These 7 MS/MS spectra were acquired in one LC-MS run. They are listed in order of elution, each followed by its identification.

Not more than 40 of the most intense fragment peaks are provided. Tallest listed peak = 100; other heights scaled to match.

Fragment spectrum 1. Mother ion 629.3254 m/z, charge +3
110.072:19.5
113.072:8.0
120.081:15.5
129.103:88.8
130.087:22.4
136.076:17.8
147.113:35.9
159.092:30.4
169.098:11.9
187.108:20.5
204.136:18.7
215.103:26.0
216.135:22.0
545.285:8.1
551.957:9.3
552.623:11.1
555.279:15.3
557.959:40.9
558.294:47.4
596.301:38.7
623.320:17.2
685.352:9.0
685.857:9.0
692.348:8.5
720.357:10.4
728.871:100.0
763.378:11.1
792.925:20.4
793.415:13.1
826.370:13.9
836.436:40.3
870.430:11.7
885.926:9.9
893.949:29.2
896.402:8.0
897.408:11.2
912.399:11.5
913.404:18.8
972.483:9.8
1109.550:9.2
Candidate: VDSKSLFHYRQYSAGK
Probability: 0.99
Lower-ranked matches: nothing close
PTMs: none | Calculated mass: 1884.9482 Da | Protein: Carbamoyl-phosphate synthase [ammonia], mitochondrial (CPS1, P31327)
Interpreted peaks: {"imm. H": 110.072, "imm. F": 120.081, "y1-H2O": 129.103, "y1-NH3": 130.087, "imm. Y": 136.076, "y1": 147.113, "a2": 187.108, "y2": 204.136, "b2": 215.103, "internal-SK": 216.135, "y9^2": 555.279, "y14^3": 557.959, "y14^3 13C": 558.294, "y15^3": 596.301, "p-H2O^3": 623.320, "y11^2": 685.352, "y11^2 13C": 685.857, "y12-NH3^2": 720.357, "y12^2": 728.871, "y13^2": 792.925, "y14^2": 836.436, "b15^2": 870.430, "y15^2": 893.949, "y8": 972.483, "y9": 1109.550}

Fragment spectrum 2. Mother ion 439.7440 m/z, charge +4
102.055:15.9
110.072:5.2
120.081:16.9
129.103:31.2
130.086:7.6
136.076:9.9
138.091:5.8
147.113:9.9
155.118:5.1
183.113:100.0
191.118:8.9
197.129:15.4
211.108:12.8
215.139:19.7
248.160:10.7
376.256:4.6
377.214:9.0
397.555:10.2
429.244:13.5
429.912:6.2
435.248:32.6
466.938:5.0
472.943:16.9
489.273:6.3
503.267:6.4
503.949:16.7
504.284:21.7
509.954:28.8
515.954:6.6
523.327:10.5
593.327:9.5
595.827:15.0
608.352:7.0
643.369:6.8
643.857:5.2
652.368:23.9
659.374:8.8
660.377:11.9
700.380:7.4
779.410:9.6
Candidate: [-17.0265]-QVEILNRYPHFKTK
Probability: 0.99
Lower-ranked matches: nothing close
PTMs: cyclisation to pyroglutamate on the N-terminus | Calculated mass: 1754.9468 Da | Protein: Epoxide hydrolase 1 (EPHX1, P07099)
Interpreted peaks: {"imm. E": 102.055, "imm. H": 110.072, "imm. F": 120.081, "y1-H2O": 129.103, "y1-NH3": 130.086, "imm. Y": 136.076, "y1": 147.113, "a2": 183.113, "b2": 211.108, "y2": 248.160, "y3": 376.256, "y9^3": 397.555, "y10^3": 435.248, "y11^3": 472.943, "y12^3": 515.954, "y4": 523.327, "y9^2": 595.827, "y10-NH3^2": 643.857, "y10^2": 652.368, "y5": 660.377}

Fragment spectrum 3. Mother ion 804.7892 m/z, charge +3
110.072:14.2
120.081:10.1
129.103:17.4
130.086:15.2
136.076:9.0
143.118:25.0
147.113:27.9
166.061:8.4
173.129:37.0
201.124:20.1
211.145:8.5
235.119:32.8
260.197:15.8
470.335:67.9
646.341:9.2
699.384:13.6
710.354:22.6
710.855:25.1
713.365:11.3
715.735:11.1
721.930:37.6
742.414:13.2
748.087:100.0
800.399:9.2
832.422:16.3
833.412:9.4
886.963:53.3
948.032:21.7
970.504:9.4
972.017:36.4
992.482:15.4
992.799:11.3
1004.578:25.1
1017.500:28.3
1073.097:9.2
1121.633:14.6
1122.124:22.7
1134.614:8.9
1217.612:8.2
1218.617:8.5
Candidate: GIPHLVTHDARTIRYPDPLIK
Probability: 0.90
Lower-ranked matches: nothing close
PTMs: none | Calculated mass: 2411.3437 Da
Interpreted peaks: {"imm. H": 110.072, "y1-H2O": 129.103, "y1-NH3": 130.086, "imm. Y": 136.076, "a2": 143.118, "y1": 147.113, "y2": 260.197, "y4": 470.335, "y18^3": 715.735, "y12^2": 721.930, "y19^3": 748.087, "y16^2": 948.032, "b9": 970.504, "b17^2": 972.017, "y17^2": 1004.578, "y18^2": 1073.097, "y19^2": 1121.633}

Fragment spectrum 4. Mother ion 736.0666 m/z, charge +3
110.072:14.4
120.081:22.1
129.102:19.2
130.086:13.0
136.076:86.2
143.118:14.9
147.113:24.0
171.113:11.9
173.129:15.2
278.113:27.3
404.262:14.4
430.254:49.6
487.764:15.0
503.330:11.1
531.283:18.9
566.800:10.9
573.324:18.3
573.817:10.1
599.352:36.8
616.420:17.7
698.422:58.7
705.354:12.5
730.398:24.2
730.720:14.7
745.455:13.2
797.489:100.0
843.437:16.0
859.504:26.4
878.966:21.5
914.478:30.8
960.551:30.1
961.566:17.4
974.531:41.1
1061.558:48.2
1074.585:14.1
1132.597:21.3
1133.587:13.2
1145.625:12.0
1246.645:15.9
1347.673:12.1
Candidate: TRIIDVVYNASN[+0.9840]NELVRTK
Probability: 0.98
Lower-ranked matches: nothing close
PTMs: deamidation on N12 | Calculated mass: 2205.1753 Da | Protein: Small ribosomal subunit protein eS8 (RPS8, P62241)
Interpreted peaks: {"y1-H2O": 129.102, "y1-NH3": 130.086, "imm. Y": 136.076, "y1": 147.113, "internal-YN": 278.113, "y3": 404.262, "y7^2": 430.254, "y8^2": 487.764, "y4": 503.330, "y9^2": 531.283, "y10^2": 566.800, "b10^2": 573.324, "b5": 599.352, "y5": 616.420, "b6": 698.422, "y12^2": 705.354, "p-NH3^3": 730.398, "y6": 745.455, "b7": 797.489, "b15-H2O^2": 843.437, "y7": 859.504, "b8": 960.551, "y8": 974.531, "y9": 1061.558, "b9": 1074.585, "y10": 1132.597, "b10": 1145.625, "y11": 1246.645, "b12": 1347.673}

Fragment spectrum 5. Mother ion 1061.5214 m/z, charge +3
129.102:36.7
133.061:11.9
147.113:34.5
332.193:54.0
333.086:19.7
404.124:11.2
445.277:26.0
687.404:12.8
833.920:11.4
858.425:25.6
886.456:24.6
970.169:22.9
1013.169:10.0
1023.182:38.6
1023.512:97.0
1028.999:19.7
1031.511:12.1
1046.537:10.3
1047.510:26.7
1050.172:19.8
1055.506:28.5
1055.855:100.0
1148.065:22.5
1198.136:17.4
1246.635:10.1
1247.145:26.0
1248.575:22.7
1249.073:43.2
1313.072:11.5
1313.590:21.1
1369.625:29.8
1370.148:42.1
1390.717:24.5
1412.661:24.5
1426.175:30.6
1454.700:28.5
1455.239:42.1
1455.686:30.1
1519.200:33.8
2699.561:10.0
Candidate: DC[+57.0215]GATWVVLGHSERRHVFGESDELIGQK
Probability: 0.90
Lower-ranked matches: nothing close
PTMs: carbamidomethylation on C2 | Calculated mass: 3181.5363 Da | Protein: Triosephosphate isomerase (TPI1, P60174)
Interpreted peaks: {"y1-H2O": 129.102, "y1": 147.113, "y3": 332.193, "b3": 333.086, "b4": 404.124, "y4": 445.277, "y6": 687.404, "y27^3": 1023.182, "y27^3 13C": 1023.512, "p-H2O^3": 1055.506, "p-NH3^3": 1055.855, "y22^2": 1246.635, "y22^2 13C": 1247.145, "b22^2": 1248.575, "b22^2 13C": 1249.073, "b24^2": 1369.625, "b25^2": 1426.175, "b26^2": 1454.700}

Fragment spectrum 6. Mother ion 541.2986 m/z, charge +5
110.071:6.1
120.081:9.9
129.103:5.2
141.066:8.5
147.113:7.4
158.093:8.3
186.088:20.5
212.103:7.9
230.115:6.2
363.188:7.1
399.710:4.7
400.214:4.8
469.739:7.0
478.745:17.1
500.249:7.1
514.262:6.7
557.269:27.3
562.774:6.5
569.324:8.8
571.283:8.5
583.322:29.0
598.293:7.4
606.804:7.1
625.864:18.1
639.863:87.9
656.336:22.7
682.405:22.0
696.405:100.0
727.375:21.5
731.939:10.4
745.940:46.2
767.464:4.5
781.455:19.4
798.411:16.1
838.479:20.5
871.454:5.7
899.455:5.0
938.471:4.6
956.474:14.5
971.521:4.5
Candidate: DDIERGRLPLLLVANAGTAAVGHTDK
Probability: 0.99
Lower-ranked matches: nothing close
PTMs: none | Calculated mass: 2701.4511 Da
Interpreted peaks: {"imm. H": 110.071, "y1-H2O": 129.103, "y1": 147.113, "internal-AN-CO": 158.093, "internal-AN": 186.088, "internal-AGT-H2O": 212.103, "internal-AGT": 230.115, "y3": 363.188, "y8^2": 399.710, "y8^2 13C": 400.214, "b8-NH3^2": 469.739, "y10^2": 478.745, "y4": 500.249, "y11^2": 514.262, "y5": 557.269, "y12-NH3^2": 562.774, "y12^2": 571.283, "b10^2": 583.322, "y13-NH3^2": 598.293, "y13^2": 606.804, "b11^2": 639.863, "y6": 656.336, "b12^2": 696.405, "y7": 727.375, "b13^2": 745.940, "b14^2": 781.455, "y8": 798.411, "b15^2": 838.479, "y9": 899.455, "b8-NH3": 938.471, "y10": 956.474}

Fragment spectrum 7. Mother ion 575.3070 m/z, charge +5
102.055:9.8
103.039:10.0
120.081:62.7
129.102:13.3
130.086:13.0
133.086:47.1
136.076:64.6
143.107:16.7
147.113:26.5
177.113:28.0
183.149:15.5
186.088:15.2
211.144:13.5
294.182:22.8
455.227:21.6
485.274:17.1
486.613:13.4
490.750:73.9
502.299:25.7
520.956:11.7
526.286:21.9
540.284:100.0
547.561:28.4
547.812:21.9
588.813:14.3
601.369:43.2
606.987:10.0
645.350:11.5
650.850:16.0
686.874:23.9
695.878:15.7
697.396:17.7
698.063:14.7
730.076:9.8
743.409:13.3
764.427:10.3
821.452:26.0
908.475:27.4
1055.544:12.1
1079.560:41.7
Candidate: IGRTHTQDAVPLTLGQEFSGYVQQVK
Probability: 0.99
Lower-ranked matches: nothing close
PTMs: none | Calculated mass: 2871.4879 Da | Protein: Fumarate hydratase, mitochondrial (FH, P07954)
Interpreted peaks: {"imm. E": 102.055, "imm. F": 120.081, "y1-H2O": 129.102, "y1-NH3": 130.086, "imm. Y": 136.076, "y1": 147.113, "internal-PL-CO": 183.149, "internal-GQ": 186.088, "internal-PL": 211.144, "b8^2": 455.227, "y4-NH3": 485.274, "b9^2": 490.750, "y4": 502.299, "b15^3": 520.956, "b10^2": 540.284, "b11^2": 588.813, "y5": 601.369, "b12^2": 645.350, "b13-H2O^2": 686.874, "b13^2": 695.878, "b14-H2O^2": 743.409, "y6": 764.427, "y7": 821.452, "y8": 908.475, "y9": 1055.544, "b10": 1079.560}

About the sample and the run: Origin (species): Homo sapiens. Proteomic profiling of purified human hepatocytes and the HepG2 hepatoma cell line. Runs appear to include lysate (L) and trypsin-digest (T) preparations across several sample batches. Sample conditions: method: Q Exactive, LC-MS/MS. Digestion: trypsin. Fragmented by HCD.